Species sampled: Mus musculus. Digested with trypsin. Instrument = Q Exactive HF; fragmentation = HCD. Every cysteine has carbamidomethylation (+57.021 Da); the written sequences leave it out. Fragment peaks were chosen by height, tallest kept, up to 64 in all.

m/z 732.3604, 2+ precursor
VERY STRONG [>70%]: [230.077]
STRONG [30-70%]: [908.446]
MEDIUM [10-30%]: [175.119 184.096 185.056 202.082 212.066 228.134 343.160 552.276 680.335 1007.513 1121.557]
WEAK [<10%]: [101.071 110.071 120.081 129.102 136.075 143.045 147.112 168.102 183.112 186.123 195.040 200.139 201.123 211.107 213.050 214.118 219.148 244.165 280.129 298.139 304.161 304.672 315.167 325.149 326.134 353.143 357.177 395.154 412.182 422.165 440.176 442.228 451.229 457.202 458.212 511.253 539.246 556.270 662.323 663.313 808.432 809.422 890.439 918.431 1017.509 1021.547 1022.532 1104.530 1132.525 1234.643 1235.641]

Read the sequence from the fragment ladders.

Since the precursor at m/z 732.3604 has charge 2+, its neutral mass is 1462.706 Da.

With water plus a proton (19.018) as the starting point, the y ladder from the C-terminus reads:
y1 175.119: +156.101 = R
y2 304.161: +129.042 = E
y3 451.229: +147.068 = F
y4 552.276: +101.047 = T
y5 680.335: +128.059 = Q
y(n) 908.446: +228.111 = a gap that could be D + L/I, or E + V, or M + P
y(n) 1007.513: +99.067 = V
y(n) 1121.557: +114.044 = N
y(n) 1234.643: +113.086 = L/I
Step from the final y ion to the whole peptide (MH+): 229.07 = a gap that could be D + N

b ladder from the N-terminus, baseline proton = 1.007:
b2 230.077: +229.070 = a gap that could be D + N
b3 343.160: +113.083 = L/I
b4 457.202: +114.042 = N
b5 556.270: +99.068 = V

What the steps support is [229.070]LNV[228.111]QTFER; they leave the rest open. Any L could be I.

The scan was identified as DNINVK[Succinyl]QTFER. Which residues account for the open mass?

DN weighs 229.070, for the gap of 229.070.
K[Succinyl] weighs 228.111, for the gap of 228.111.
Its calculated mass is 1462.705 Da, and the precursor gives 1462.706.

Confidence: very high
Peak assignments:
101.071  Q immonium
120.081  F immonium
175.119  y1
186.123  internal NV-CO
200.139  internal NI-CO
202.082  a2
212.066  b2-H2O
213.050  b2-NH3
214.118  internal NV
228.134  internal NI
230.077  b2
304.161  y2
315.167  a3
325.149  b3-H2O
326.134  b3-NH3
343.160  b3
357.177  internal K[Succinyl]Q
440.176  b4-NH3
442.228  internal NVK[Succinyl]
451.229  y3
457.202  b4
539.246  b5-NH3
552.276  y4
556.270  b5
662.323  y5-H2O
663.313  y5-NH3
680.335  y5
890.439  y6-H2O
908.446  y6
1007.513  y7
1104.530  y8-NH3
1121.557  y8
1234.643  y9
1235.641  y9 isotope